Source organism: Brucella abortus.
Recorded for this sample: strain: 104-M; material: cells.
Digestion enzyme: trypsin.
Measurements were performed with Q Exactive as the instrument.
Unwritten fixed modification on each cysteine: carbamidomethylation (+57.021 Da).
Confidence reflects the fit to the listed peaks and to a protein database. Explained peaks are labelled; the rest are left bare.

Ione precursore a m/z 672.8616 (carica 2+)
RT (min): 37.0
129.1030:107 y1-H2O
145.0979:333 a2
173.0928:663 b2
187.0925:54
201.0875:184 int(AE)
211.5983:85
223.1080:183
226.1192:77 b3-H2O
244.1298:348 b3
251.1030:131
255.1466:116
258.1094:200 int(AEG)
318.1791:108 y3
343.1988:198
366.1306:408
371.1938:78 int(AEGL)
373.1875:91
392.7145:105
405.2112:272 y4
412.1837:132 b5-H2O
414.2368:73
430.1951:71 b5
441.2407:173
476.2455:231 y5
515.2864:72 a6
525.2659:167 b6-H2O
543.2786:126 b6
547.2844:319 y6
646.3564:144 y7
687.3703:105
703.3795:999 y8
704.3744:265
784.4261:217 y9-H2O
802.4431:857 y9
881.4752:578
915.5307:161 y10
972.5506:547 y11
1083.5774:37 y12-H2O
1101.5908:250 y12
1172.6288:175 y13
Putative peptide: TAAEGLVGVAASGNK (almost certain, 99%)
Mods: none
Molecular formula: C56H97N17O21
Precursor error: +3.1 ppm
Explained intensity: 73%
Cleavages seen: 11 of 14
Protein match: Elongation factor Ts (tsf, Q57CX8)
Residues: 55-69
Protein's organism: Brucella abortus
Precursor neutral mass: 1343.709 Da
Order taken from the database: T1-A2, G13-K15